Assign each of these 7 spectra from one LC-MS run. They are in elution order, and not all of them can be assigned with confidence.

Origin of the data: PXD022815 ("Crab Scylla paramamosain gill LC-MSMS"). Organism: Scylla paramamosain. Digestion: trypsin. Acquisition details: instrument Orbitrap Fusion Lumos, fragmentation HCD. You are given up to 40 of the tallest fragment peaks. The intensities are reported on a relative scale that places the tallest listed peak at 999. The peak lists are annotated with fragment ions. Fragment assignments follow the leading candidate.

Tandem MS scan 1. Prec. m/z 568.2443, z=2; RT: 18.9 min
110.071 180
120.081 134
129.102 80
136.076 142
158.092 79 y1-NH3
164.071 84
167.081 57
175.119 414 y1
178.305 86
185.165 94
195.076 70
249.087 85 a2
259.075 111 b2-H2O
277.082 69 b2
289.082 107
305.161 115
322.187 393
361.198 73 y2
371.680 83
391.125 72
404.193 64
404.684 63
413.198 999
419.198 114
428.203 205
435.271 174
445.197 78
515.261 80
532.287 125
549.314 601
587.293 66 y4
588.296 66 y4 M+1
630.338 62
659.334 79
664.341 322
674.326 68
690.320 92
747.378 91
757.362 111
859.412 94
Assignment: EM[Oxidation]AEAPEWR selected as M+1, probability 0.35
Observed mass: 1134.474 Da (M+1 peak)

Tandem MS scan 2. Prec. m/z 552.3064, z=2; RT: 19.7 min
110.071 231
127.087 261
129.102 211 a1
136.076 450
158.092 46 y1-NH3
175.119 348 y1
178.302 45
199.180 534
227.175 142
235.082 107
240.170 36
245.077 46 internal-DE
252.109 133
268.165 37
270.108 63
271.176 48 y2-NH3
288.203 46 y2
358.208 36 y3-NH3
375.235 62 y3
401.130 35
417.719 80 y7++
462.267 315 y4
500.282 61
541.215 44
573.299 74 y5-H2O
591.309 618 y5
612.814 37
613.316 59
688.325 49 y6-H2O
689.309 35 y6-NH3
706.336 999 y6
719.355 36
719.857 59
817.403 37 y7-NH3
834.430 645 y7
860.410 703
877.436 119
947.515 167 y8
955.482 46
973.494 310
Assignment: [Carbamyl]-ILKDESSLR, probability 0.85
Theoretical neutral mass: 1102.5982 Da
Share of listed intensity explained: 52%
Observed mass: 1102.598 Da
Residues the ladder does not order: none

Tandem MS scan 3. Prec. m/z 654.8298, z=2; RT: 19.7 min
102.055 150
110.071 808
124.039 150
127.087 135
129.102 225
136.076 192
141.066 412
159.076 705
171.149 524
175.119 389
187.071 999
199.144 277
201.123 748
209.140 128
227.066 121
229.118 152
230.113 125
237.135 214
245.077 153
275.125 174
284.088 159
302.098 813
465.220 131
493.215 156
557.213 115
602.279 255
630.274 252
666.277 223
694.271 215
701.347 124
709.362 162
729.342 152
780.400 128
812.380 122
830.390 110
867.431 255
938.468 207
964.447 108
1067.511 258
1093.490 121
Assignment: none found
Observed mass: 1307.645 Da

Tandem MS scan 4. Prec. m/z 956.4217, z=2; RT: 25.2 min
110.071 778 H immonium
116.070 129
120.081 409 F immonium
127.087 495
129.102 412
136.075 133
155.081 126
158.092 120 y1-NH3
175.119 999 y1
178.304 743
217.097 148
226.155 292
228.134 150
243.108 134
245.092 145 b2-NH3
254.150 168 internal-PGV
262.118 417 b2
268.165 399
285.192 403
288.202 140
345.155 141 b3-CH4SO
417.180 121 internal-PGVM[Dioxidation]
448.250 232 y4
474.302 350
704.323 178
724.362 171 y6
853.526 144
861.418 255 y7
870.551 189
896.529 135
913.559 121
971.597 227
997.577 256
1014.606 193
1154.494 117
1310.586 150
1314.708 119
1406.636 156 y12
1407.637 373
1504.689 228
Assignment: FNM[Oxidation]PPGVM[Dioxidation]EHFETATR, probability 0.40
Observed mass: 1910.829 Da

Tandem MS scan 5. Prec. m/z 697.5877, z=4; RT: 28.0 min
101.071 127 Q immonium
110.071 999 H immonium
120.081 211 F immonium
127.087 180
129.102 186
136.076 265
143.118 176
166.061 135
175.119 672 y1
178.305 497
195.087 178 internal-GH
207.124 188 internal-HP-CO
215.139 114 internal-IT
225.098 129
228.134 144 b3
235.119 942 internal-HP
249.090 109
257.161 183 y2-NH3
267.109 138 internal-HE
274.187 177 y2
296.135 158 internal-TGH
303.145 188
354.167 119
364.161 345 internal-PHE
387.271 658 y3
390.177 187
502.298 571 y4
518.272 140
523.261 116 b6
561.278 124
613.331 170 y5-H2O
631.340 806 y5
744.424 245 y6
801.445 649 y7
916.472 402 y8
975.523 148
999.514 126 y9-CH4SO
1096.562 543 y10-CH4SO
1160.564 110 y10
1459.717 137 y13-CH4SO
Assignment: GGITGHK[Carbamyl]QSFAHPHEPM[Oxidation]DGLEDIVR, probability 0.30
Observed mass: 2786.322 Da

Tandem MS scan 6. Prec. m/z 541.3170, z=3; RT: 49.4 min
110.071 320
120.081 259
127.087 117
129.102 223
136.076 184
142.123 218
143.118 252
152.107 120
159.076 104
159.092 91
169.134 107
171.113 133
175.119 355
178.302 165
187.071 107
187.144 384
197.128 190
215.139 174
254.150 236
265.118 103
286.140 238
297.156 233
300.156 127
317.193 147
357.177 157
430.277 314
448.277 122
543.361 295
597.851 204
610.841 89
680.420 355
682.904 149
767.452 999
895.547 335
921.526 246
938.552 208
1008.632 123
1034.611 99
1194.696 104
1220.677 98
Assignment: unassigned
Observed mass: 1620.929 Da

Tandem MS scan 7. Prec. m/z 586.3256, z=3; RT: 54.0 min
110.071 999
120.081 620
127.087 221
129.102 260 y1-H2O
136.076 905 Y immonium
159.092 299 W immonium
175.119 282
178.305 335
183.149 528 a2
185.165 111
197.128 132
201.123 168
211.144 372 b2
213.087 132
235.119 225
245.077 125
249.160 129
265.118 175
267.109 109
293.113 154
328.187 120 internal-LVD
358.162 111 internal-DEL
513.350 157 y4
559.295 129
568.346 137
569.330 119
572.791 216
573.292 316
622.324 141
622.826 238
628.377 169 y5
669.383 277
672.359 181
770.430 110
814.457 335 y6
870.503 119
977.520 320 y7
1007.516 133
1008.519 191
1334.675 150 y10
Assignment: LPLVDELYWDRPIK, probability 0.90
Theoretical neutral mass: 1755.9560 Da
Share of listed intensity explained: 37%
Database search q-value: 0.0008
Observed mass: 1755.955 Da
Termini: one end was not made by the enzyme
Residues the ladder does not order: L1-P2, L3-V4, D5-L7, R11-K14